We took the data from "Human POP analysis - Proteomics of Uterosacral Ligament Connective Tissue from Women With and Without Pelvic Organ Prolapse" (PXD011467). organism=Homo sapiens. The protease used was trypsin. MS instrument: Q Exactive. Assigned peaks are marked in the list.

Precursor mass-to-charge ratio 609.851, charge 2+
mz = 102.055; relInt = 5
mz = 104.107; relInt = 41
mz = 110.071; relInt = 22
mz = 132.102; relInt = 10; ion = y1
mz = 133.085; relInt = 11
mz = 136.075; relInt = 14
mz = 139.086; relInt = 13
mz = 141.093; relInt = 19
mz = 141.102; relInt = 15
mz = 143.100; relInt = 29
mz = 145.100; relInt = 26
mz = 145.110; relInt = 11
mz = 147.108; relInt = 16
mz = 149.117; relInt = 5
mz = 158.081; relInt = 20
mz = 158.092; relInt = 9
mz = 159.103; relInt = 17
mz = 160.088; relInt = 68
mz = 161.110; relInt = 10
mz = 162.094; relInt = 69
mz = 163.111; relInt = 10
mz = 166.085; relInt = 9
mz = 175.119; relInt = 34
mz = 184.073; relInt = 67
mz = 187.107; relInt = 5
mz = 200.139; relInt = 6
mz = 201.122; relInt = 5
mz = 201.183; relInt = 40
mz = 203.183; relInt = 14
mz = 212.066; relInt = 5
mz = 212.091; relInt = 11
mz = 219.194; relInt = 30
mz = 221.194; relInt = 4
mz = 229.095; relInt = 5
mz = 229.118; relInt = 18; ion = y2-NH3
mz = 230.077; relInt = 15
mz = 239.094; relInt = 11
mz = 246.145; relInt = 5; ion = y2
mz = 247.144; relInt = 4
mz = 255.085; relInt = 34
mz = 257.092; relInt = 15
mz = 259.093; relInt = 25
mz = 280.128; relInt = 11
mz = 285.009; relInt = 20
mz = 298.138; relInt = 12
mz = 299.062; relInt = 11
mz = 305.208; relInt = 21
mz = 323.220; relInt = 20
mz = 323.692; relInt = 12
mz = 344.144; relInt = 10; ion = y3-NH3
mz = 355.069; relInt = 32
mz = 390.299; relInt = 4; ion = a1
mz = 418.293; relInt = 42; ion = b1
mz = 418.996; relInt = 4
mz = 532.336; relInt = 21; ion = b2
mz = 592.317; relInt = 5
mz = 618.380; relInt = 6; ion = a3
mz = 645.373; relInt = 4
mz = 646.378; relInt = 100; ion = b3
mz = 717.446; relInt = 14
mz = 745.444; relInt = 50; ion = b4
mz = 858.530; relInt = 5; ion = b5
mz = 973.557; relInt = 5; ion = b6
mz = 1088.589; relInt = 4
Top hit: (+304.21)-INNVIDNL (confidence 99%)
Mods: an iTRAQ 8-plex tag on the N-terminus; Molecular formula: C46[13C]7H91N14[15N]O17; Explained intensity: 23%; Cleavages seen: 7 of 7; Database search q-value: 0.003; Protein match: Interleukin enhancer-binding factor 2 (ILF2, Q12905); Residues: 81-88; Peptide ends: one end was not made by the enzyme; Order not shown by the fragments: none